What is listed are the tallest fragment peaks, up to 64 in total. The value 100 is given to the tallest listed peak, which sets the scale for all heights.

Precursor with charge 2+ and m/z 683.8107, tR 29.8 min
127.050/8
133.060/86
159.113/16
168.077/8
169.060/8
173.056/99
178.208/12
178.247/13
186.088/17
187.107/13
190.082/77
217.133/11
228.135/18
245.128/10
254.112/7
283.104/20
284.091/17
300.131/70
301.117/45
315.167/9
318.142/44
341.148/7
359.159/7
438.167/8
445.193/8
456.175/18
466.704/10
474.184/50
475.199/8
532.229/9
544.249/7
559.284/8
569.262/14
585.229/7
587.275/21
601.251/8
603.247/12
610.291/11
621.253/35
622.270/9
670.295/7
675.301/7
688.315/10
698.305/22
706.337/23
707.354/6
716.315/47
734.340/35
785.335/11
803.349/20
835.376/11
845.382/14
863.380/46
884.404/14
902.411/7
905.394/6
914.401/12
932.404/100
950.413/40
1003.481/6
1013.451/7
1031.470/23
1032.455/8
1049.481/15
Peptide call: FPSSSDLESVQGN, 98%
Intensity explained: 67%; Backbone bonds with an ion: 8 of 12; Cleavage: one end was not made by the enzyme; Residues the ladder does not order: F1-P2, S3-D6
Peak identities:
m/z 133.060: y1
m/z 159.113: internal-SV-CO
m/z 173.056: y2-NH3
m/z 186.088: internal-QG
m/z 187.107: internal-SV
m/z 190.082: y2
m/z 217.133: a2
m/z 228.135: internal-VQ
m/z 245.128: b2
m/z 300.131: y3-H2O
m/z 301.117: y3-NH3
m/z 315.167: internal-SVQ
m/z 318.142: y3
m/z 359.159: internal-PSSS
m/z 445.193: internal-SDLE
m/z 474.184: internal-PSSSD
m/z 603.247: b6-H2O
m/z 621.253: b6
m/z 675.301: precursor-NH3^2
m/z 706.337: a7
m/z 734.340: b7
m/z 863.380: b8
m/z 932.404: b9-H2O
m/z 950.413: b9
m/z 1031.470: b10-H2O
m/z 1049.481: b10

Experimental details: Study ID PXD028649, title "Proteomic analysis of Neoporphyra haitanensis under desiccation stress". The sample analysed here came from Pyropia haitanensis. Sample conditions: material: thalli; treatment: desiccation to 5% relative water content. Enzymatic digestion was performed using trypsin. How were the spectra acquired? On Orbitrap Fusion Lumos, using HCD.